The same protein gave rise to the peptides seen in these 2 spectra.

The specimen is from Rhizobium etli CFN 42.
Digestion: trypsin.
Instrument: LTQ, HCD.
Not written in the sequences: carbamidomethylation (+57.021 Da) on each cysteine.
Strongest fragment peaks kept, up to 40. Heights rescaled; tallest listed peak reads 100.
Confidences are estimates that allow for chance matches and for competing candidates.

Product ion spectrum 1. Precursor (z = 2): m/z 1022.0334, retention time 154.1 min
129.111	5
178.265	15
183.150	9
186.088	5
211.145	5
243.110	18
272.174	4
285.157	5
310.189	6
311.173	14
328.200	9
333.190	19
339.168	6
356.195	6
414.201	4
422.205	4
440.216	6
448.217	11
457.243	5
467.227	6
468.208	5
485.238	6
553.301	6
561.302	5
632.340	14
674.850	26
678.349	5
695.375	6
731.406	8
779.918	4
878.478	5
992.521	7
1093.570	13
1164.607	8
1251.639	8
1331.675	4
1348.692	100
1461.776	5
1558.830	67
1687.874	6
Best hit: ANGLEPLPSATNFVAIDTGR (confident)
Explained peaks: 333.190 is y3, 448.217 is y4, 561.302 is y5, 632.340 is y6, 731.406 is y7, 878.478 is y8, 992.521 is y9, 1093.570 is y10, 1164.607 is y11, 1251.639 is y12, 1348.692 is y13, 674.850 is y13²⁺, 1461.776 is y14, 1558.830 is y15, 779.918 is y15²⁺, 1687.874 is y16, 186.088 is b2, 243.110 is b3, 356.195 is b4, 485.238 is b5, 695.375 is b7, 1331.675 is y13-NH3, 339.168 is b4-NH3, 467.227 is b5-H2O, 468.208 is b5-NH3, 678.349 is b7-NH3, 328.200 is a4, 457.243 is a5, 183.150 is int(PL-CO), 211.145 is int(PL), 285.157 is int(NGL), 414.201 is int(NGLE)

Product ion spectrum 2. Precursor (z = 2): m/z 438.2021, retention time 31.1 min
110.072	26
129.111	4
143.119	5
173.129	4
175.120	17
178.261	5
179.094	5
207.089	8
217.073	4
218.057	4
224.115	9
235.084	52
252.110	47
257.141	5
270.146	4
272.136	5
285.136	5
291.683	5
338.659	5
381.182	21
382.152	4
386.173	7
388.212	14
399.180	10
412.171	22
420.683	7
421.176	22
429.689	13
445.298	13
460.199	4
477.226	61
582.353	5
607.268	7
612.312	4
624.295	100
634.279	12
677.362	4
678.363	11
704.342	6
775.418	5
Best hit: NHFGMNR (confident)
Explained peaks: 175.120 is y1, 477.226 is y4, 624.295 is y5, 381.182 is y6²⁺, 252.110 is b2, 399.180 is b3, 272.136 is y2-NH3, 460.199 is y4-NH3, 607.268 is y5-NH3, 235.084 is b2-NH3, 382.152 is b3-NH3, 224.115 is a2, 429.689 is prec-NH3²⁺, 257.141 is int(HF-CO), 285.136 is int(HF), 110.072 is immonium H

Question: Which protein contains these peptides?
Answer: Histidinol-phosphate aminotransferase protein (hisCch1, Q2KAK0).

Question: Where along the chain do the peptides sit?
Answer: NHFGMNR (253-259), ANGLEPLPSATNFVAIDTGR (295-314).

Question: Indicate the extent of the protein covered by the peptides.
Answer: Coverage 7% (27/370 residues).